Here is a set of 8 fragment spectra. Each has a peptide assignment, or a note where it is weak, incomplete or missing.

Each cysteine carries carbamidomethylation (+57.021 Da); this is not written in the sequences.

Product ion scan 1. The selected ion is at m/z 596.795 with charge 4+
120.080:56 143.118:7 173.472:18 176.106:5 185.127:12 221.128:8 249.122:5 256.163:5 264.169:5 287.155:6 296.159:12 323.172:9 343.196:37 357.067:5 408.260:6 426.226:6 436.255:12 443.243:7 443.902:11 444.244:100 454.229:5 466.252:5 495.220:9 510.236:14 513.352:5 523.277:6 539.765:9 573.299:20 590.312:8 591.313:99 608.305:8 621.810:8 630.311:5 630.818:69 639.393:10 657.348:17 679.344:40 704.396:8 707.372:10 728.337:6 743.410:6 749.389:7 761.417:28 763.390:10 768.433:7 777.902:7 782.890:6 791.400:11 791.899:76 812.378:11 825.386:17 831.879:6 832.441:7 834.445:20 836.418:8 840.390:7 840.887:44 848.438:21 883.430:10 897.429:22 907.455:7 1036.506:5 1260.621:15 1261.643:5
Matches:
1. R[Label:13C(6)15N(4)]PMDSLDSR[Label:13C(6)15N(4)]LS[Phospho]PPAGLFTSAR[Label:13C(6)15N(4)] | moderate
2. R[Label:13C(6)15N(4)]PMDSLDS[Phospho]R[Label:13C(6)15N(4)]LSPPAGLFTSAR[Label:13C(6)15N(4)] | very weak
Ions assigned for the leading candidate: [(444.244, "y4"), (591.313, "y5"), (791.899, "b15-H3PO4++"), (630.818, "b11-H3PO4++"), (120.080, "immonium F"), (840.887, "b15++"), (679.344, "b12-H3PO4++"), (343.196, "y3"), (761.417, "y7"), (897.429, "b16++"), (848.438, "b16-H3PO4++"), (573.299, "y5-H2O"), (825.386, "b7"), (1260.621, "b11-H3PO4"), (510.236, "b4"), (185.127, "y1"), (296.159, "y5++"), (436.255, "internal-PPAGL"), (812.378, "b14++"), (763.390, "b14-H3PO4++"), (323.172, "internal-PPAG"), (539.765, "b9++"), (704.396, "y6"), (221.128, "internal-FT-CO"), (743.410, "y7-H2O"), (728.337, "b12++"), (831.879, "b15-H2O++"), (426.226, "y4-H2O"), (287.155, "y5-H2O++"), (256.163, "y2"), (1261.643, "b11-H3PO4 iso1"), (264.169, "b2"), (249.122, "internal-FT")]

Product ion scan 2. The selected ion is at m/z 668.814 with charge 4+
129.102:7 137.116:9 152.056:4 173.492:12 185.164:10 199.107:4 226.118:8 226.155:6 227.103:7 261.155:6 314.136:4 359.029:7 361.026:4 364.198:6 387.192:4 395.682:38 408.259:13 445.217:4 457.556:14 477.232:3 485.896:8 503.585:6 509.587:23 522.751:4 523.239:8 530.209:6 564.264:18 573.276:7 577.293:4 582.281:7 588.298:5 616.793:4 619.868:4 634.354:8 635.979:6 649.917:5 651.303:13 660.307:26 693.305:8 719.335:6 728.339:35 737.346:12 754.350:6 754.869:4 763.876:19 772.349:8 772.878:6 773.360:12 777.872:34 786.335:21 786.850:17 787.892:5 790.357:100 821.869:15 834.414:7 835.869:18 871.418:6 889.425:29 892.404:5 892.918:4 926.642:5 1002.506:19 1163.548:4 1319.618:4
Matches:
1. HRNDHLTSTTS[Phospho]SPGVIVPESSENK | very weak
2. HRNDHLTS[Phospho]TTSSPGVIVPESSENK | very weak
3. HRNDHLTSTTSS[Phospho]PGVIVPESSENK | very weak
4. HRNDHLT[Phospho]STTSSPGVIVPESSENK | very weak
Ions assigned for the leading candidate: [(790.357, "y7"), (395.682, "y7++"), (889.425, "y8"), (660.307, "b5"), (786.335, "b14++"), (1002.506, "y9"), (835.869, "b15++"), (564.264, "y5"), (737.346, "b14-H3PO4++"), (693.305, "y6"), (523.239, "b4"), (772.349, "y7-H2O"), (227.103, "internal-PE"), (129.102, "y1-H2O"), (582.281, "b10++"), (573.276, "b10-H2O++"), (261.155, "y2"), (530.209, "internal-PESSE"), (871.418, "y8-H2O"), (892.404, "b16++"), (199.107, "internal-PE-CO"), (445.217, "y8++"), (892.918, "b16++ iso1"), (314.136, "internal-PES"), (616.793, "b11-H3PO4++"), (522.751, "b9-H2O++"), (1163.548, "b10"), (1319.618, "b12-H3PO4"), (387.192, "b6++"), (477.232, "y4")]

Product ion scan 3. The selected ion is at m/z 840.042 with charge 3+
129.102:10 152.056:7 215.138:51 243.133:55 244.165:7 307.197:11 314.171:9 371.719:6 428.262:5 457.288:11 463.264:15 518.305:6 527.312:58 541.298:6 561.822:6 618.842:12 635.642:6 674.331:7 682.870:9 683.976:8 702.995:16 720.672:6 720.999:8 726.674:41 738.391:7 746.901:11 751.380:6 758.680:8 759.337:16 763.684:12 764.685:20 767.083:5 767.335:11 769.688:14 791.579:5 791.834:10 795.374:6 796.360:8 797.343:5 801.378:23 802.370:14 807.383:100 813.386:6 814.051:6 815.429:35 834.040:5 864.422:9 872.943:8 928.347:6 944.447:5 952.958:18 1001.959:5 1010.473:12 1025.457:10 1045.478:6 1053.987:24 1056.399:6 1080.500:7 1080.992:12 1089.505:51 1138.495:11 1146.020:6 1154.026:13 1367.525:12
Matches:
1. LEASDCDHQQNS[Phospho]PTLERPGRK | strong
Calculated mass: 2517.1068 Da
Residues whose order the peaks leave open: L1-E2, S4-D7, Q10-S12, P13-T14, P18-K21
Ions assigned: [(807.383, "precursor-H3PO4+++"), (527.312, "y9++"), (243.133, "b2"), (1089.505, "y19-H3PO4++"), (215.138, "a2"), (815.429, "y14-H3PO4++"), (1053.987, "y18-H3PO4++"), (952.958, "y16-H3PO4++"), (759.337, "y19+++"), (1154.026, "y20-H3PO4++"), (1010.473, "y17-H3PO4++"), (1367.525, "b12-H3PO4"), (618.842, "y11-H3PO4++"), (457.288, "y4"), (746.901, "y13-H3PO4++"), (307.197, "y5++"), (1138.495, "y19++"), (129.102, "y1-H2O"), (682.870, "y12-H3PO4++"), (314.171, "b3"), (864.422, "y14++"), (872.943, "y15-H3PO4++"), (371.719, "y6++"), (1056.399, "b9"), (561.822, "y10-H3PO4++"), (928.347, "b8"), (518.305, "y9-H2O++"), (834.040, "precursor-H2O+++"), (428.262, "y7++")]

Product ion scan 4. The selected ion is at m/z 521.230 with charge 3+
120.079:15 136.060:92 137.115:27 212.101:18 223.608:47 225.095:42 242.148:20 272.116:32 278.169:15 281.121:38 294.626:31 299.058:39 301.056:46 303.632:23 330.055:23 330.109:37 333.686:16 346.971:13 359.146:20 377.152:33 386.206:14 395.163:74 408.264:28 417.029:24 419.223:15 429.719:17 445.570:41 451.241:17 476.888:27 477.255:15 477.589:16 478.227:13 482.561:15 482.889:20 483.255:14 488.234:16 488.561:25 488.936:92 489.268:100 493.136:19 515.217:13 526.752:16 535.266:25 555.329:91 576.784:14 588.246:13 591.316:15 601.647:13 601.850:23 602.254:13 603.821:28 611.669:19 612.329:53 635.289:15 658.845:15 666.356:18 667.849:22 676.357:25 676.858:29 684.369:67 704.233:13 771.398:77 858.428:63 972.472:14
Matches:
1. HSST[Phospho]PNSSEFSR[Label:13C(6)15N(4)]K[Label:13C(6)15N(2)] | moderate
2. HSS[Phospho]TPNSSEFSR[Label:13C(6)15N(4)]K[Label:13C(6)15N(2)] | very weak
Ions assigned for the leading candidate: [(555.329, "y4"), (771.398, "y6"), (395.163, "b4-H3PO4"), (684.369, "y5"), (858.428, "y7"), (225.095, "b2"), (408.264, "y3"), (137.115, "y1-H2O"), (535.266, "y9++"), (488.561, "precursor-H3PO4+++"), (303.632, "b6-H3PO4++"), (493.136, "b4"), (666.356, "y5-H2O"), (429.719, "y7++"), (333.686, "y5-H2O++"), (526.752, "y9-NH3++"), (120.079, "immonium F"), (278.169, "y4++"), (972.472, "y8"), (386.206, "y6++"), (576.784, "y10-H3PO4++"), (478.227, "y8-NH3++"), (515.217, "precursor-H2O+++"), (704.233, "b6")]

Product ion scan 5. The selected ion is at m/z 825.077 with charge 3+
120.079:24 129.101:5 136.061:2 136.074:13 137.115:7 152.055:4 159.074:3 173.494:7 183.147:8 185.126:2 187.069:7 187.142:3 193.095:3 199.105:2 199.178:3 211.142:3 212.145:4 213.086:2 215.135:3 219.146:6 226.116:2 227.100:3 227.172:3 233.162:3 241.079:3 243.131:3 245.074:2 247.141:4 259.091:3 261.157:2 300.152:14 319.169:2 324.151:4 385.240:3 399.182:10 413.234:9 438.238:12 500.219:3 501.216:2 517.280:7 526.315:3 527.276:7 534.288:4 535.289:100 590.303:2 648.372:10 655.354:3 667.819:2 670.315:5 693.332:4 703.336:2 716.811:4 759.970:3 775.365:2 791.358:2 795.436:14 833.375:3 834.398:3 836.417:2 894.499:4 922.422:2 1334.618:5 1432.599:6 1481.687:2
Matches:
1. GEILLEEEK[Label:13C(6)15N(2)]S[Phospho]TDFVFIPPEGK[Label:13C(6)15N(2)] | moderate
2. GEILLEEEK[Label:13C(6)15N(2)]ST[Phospho]DFVFIPPEGK[Label:13C(6)15N(2)] | very weak
Ions assigned for the leading candidate: [(535.289, "y5"), (120.079, "immonium F"), (795.436, "y7"), (300.152, "b3"), (438.238, "y4"), (648.372, "y6"), (413.234, "b4"), (183.147, "internal-IP-CO"), (517.280, "y5-H2O"), (187.069, "b2"), (137.115, "y1-H2O"), (1432.599, "b12"), (219.146, "internal-FV-CO"), (894.499, "y8"), (247.141, "internal-FV"), (716.811, "b12++"), (212.145, "y2"), (324.151, "internal-PPE"), (233.162, "internal-FI-CO"), (655.354, "b6"), (526.315, "b5"), (227.172, "internal-IL"), (211.142, "internal-IP"), (241.079, "internal-EE-H2O"), (243.131, "internal-EI"), (259.091, "internal-EE"), (199.178, "internal-IL-CO"), (385.240, "a4"), (227.100, "internal-PE"), (215.135, "internal-EI-CO"), (159.074, "a2"), (501.216, "internal-LEEE"), (261.157, "internal-FI"), (199.105, "internal-PE-CO"), (1481.687, "b13-H3PO4"), (667.819, "b12-H3PO4++")]

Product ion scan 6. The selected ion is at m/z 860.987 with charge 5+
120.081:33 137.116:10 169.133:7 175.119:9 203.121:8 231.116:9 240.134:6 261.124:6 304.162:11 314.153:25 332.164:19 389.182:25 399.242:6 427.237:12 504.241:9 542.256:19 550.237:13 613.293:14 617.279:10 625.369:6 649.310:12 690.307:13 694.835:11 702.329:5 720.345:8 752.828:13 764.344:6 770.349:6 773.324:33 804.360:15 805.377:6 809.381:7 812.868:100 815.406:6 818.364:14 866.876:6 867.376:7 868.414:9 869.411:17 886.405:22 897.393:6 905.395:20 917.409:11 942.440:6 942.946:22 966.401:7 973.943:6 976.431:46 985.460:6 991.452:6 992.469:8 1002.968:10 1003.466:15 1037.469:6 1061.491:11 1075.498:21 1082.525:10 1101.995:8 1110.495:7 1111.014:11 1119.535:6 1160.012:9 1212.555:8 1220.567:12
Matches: no reliable match

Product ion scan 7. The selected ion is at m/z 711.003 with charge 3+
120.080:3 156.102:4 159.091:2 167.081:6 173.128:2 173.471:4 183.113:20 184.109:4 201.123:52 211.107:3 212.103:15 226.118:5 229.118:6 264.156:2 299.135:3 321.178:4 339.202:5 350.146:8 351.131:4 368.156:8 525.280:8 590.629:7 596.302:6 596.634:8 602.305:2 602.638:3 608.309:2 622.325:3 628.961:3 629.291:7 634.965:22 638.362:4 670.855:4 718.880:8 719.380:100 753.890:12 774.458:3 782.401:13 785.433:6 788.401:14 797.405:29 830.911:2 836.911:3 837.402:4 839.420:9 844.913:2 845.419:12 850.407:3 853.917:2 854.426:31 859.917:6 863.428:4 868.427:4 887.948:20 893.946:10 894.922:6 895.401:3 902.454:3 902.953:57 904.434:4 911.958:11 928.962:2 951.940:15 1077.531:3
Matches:
1. EVPNSS[Phospho]PPR[Label:13C(6)15N(4)]YEFLWGPR[Label:13C(6)15N(4)] | very strong
Calculated mass: 2129.9839 Da
Residues whose order the peaks leave open: E1-V2, P3-S6, Y10-E11, G15-R17
Ions assigned: [(719.380, "y11++"), (902.953, "y15-H3PO4++"), (201.123, "a2"), (854.426, "y14-H3PO4++"), (797.405, "y13-H3PO4++"), (634.965, "y15+++"), (951.940, "y15++"), (212.103, "internal-PN"), (753.890, "y12-H3PO4++"), (525.280, "y4"), (785.433, "y6"), (229.118, "b2"), (339.202, "y3"), (184.109, "internal-PN-CO"), (837.402, "y13-H2O++"), (638.362, "y5"), (670.855, "y10++"), (120.080, "immonium F"), (1077.531, "y8"), (211.107, "b2-H2O"), (299.135, "internal-PNS"), (622.325, "y9++"), (159.091, "immonium W")]

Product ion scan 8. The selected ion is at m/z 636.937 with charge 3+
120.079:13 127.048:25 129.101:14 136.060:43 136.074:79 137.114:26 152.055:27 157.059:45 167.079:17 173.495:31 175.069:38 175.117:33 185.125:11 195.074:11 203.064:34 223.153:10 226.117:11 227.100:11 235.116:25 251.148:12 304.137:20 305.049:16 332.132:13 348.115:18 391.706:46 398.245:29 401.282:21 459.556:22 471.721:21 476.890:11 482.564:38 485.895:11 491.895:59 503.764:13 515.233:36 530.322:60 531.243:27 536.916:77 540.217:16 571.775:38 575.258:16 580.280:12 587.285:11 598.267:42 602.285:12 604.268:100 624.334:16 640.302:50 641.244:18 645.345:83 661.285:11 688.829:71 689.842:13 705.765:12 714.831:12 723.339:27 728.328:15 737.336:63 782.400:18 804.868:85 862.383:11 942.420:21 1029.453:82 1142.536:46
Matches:
1. SDYS[Phospho]PHISCHDELLR | very strong
Calculated mass: 1907.7873 Da
Residues whose order the peaks leave open: S1-D2, Y3-S4
Ions assigned: [(604.268, "precursor-H3PO4+++"), (804.868, "y13-H3PO4++"), (645.345, "y5"), (1029.453, "y8"), (136.074, "immonium Y"), (688.829, "y11++"), (530.322, "y4"), (640.302, "y10++"), (1142.536, "y9"), (391.706, "y6++"), (175.069, "a2"), (571.775, "y9++"), (515.233, "y8++"), (203.064, "b2"), (175.117, "y1"), (723.339, "y12-H3PO4++"), (235.116, "internal-PH"), (471.721, "y7++"), (942.420, "y7"), (401.282, "y3"), (348.115, "b3-H2O"), (782.400, "y6"), (641.244, "b11-H3PO4++"), (705.765, "b12-H3PO4++"), (251.148, "internal-HI"), (862.383, "y14-H3PO4++"), (223.153, "internal-HI-CO")]

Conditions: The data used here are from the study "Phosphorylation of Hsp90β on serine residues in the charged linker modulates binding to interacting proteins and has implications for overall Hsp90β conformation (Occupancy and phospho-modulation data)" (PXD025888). Taxonomy: Homo sapiens. The data come from Orbitrap Fusion.